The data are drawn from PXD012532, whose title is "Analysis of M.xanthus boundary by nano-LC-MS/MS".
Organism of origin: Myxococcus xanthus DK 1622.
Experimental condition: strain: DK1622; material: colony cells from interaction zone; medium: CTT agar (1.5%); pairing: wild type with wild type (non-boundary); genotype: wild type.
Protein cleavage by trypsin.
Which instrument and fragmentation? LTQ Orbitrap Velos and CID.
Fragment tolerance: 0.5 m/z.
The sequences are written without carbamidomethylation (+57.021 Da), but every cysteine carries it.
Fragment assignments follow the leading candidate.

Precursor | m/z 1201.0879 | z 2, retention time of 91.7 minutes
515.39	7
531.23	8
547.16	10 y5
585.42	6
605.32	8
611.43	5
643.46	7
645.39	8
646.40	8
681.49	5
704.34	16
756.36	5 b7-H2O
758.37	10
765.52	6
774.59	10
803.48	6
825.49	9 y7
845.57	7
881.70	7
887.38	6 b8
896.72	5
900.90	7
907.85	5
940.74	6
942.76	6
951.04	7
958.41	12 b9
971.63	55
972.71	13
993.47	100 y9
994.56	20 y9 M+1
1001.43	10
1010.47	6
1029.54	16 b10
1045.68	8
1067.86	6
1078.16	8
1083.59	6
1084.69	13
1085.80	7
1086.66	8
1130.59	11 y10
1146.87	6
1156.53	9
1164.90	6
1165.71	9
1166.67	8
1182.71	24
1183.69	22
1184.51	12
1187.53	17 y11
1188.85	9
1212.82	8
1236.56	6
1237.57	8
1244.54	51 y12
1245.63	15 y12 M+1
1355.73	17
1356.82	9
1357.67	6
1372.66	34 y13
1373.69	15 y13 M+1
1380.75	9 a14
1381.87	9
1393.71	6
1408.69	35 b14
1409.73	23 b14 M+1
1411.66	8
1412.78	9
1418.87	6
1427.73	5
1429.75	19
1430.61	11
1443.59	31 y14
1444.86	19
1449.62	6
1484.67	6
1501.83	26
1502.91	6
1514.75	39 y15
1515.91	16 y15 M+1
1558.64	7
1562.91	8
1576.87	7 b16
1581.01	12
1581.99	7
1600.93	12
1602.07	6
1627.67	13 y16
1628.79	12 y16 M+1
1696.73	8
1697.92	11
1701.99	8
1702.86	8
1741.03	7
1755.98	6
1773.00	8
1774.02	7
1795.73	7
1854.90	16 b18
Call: EALFAELLAAQGGHPAYDEATAR (confident)
Chemical formula: C106H161N29O35
Theoretical neutral mass: 2400.1710 Da
Share of listed intensity explained: 42%
Backbone bonds with an ion: 10 of 22
From protein: Acyl-CoA dehydrogenase (MXAN_7311, Q1CVZ9)
Measured neutral mass: 2400.161 Da
Order not fixed by the main ion series: E1-L7, P15-A16, Y17-D18, E19-R23